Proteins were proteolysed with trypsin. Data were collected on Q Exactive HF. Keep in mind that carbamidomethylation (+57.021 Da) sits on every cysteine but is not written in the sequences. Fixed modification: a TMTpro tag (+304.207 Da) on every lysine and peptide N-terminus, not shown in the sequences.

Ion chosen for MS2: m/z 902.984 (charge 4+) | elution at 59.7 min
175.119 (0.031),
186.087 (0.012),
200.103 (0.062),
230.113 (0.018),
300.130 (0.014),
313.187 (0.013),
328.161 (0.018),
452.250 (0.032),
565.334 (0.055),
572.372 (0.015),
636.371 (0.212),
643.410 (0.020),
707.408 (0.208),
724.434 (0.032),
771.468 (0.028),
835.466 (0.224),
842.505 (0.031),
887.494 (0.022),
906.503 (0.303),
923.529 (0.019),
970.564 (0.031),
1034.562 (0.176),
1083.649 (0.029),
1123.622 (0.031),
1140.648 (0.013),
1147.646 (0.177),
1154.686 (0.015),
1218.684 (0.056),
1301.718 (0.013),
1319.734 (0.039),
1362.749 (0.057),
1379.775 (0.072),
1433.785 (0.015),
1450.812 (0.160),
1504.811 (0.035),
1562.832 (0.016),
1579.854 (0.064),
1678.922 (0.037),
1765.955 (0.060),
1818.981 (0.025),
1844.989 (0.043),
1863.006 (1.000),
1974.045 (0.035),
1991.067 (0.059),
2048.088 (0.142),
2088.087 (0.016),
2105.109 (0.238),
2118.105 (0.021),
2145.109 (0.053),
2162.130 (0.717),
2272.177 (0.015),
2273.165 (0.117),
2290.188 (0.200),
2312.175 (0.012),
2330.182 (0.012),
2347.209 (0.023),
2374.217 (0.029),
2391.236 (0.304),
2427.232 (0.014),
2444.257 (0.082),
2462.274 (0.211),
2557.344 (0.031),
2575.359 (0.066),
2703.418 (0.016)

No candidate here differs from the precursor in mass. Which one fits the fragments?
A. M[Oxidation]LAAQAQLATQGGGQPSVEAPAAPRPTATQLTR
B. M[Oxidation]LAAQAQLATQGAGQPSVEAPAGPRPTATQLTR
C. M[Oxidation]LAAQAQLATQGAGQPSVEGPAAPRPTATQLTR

(A)
Matching the b and y ions to the spectrum gives 29 for A, 21 for B and 22 for C.

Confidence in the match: 0.99
Interpreted peaks: y1+ 175.12 | int(QG) 186.09 | int(AQ) 200.10 | int(TQ) 230.11 | int(QGGG) 300.13 | int(AQL) 313.19 | int(QAQ) 328.16 | b1+ 452.25 | b2+ 565.33 | b3-CH4SO+ 572.37 | b3+ 636.37 | b4-CH4SO+ 643.41 | b4+ 707.41 | b5-CH4SO+ 771.47 | b5+ 835.47 | b6-CH4SO+ 842.51 | y8+ 887.49 | b6+ 906.50 | b7-CH4SO+ 970.56 | b7+ 1034.56 | b8-CH4SO+ 1083.65 | y10-NH3+ 1123.62 | y10+ 1140.65 | b8+ 1147.65 | b9-CH4SO+ 1154.69 | b9+ 1218.68 | b10-H2O+ 1301.72 | b10+ 1319.73 | y13-NH3+ 1362.75 | y13+ 1379.78 | y14-NH3+ 1433.79 | y14+ 1450.81 | b12+ 1504.81 | y15-NH3+ 1562.83 | y15+ 1579.85 | y16+ 1678.92 | y17+ 1765.96 | y18-H2O+ 1844.99 | y18+ 1863.01 | y19-NH3+ 1974.05 | y19+ 1991.07 | y20+ 2048.09 | y21-NH3+ 2088.09 | y21+ 2105.11 | y22-NH3+ 2145.11 | y22+ 2162.13 | y23-H2O+ 2272.18 | y23-NH3+ 2273.17 | y23+ 2290.19 | y24-NH3+ 2374.22 | y24+ 2391.24 | y25-H2O+ 2444.26 | y25+ 2462.27 | y26-H2O+ 2557.34 | y26+ 2575.36 | y27+ 2703.42